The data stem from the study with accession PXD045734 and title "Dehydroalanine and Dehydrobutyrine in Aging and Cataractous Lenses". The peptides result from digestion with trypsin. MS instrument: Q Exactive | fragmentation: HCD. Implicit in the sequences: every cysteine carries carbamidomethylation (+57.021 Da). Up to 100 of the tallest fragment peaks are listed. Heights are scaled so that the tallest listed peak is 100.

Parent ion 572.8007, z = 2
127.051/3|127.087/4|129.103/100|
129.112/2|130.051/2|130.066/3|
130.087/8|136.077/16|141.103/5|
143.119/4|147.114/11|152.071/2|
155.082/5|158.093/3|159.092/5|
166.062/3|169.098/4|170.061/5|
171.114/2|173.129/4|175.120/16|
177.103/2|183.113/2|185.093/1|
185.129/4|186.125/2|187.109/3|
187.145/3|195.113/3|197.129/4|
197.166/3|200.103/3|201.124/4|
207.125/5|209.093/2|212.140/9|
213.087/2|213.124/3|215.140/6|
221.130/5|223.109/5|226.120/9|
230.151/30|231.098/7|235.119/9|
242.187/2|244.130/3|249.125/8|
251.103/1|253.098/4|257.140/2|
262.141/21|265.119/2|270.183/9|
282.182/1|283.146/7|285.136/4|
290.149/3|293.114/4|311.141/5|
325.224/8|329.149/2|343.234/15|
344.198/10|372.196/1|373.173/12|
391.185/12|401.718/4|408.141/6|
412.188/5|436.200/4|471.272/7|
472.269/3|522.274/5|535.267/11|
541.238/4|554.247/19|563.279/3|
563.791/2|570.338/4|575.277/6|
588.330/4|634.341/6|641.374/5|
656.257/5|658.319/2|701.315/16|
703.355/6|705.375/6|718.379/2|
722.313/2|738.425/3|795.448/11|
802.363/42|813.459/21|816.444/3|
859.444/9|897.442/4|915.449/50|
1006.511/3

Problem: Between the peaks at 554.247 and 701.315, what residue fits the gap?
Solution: The match is phenylalanine (F): gap 147.068, residue mass 147.068.

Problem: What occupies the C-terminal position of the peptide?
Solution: K, that is, lysine.

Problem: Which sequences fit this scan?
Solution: TKITFYEDK [0.99]

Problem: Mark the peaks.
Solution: y1-H2O at 129.103; y7 at 915.449; y6 at 802.363; b2 at 230.151; y2 at 262.141; y4 at 554.247; immonium Y at 136.077; y5 at 701.315; b3 at 343.234; y3-H2O at 373.173; y3 at 391.185; y1 at 147.114; b2-H2O at 212.140; b3-H2O at 325.224; y1-NH3 at 130.087; int(YED) at 408.141; int(TFY) at 412.188; y8^2 at 522.274; y7-H2O at 897.442; y2-H2O at 244.130; b2-NH3 at 213.124; precursor-H2O^2 at 563.791

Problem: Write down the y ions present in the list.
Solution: y1, y2, y3, y4, y5, y6, y7 and y8.

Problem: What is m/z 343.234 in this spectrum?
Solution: You are looking at b3 at m/z 343.234, which corresponds to the first 3 residues (TKI), charge 1+.